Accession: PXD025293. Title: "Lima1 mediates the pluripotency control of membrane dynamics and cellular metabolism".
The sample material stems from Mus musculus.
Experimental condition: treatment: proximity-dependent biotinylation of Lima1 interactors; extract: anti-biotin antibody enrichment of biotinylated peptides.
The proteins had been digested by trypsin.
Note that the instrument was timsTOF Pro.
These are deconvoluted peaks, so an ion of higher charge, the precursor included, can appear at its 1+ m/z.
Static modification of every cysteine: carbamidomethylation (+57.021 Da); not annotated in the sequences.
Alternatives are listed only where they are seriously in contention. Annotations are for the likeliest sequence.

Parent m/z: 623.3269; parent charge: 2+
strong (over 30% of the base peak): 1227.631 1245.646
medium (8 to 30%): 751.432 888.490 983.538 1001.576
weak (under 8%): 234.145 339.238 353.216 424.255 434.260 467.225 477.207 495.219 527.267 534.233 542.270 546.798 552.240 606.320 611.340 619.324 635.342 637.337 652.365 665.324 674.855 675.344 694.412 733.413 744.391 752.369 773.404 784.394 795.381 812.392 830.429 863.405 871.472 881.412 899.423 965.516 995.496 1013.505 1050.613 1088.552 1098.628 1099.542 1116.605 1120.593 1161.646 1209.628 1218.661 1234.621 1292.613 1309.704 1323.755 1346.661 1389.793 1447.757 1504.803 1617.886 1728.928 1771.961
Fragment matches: y2 (234.145); y4 (434.260); y6 (694.412); y7 (751.432); y8 (888.490); y9 (1001.576); y10 (1116.605); b4 (495.219); b5 (552.240); b6 (665.324); b7 (812.392); b8 (899.423); b10 (1099.542); y8-NH3 (871.472); b4-H2O (477.207); b5-H2O (534.233); b8-H2O (881.412); a4 (467.225); a7 (784.394); precursor (1245.646)
Best match: EDIHGLFSLSK
Estimated probability: 99%
Chemical formula: C56H88N14O18
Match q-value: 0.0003
Source protein: Eukaryotic translation initiation factor 3 subunit A (Eif3a, P23116)
Neutral mass: 1244.639 Da
Specificity: one end was not made by the enzyme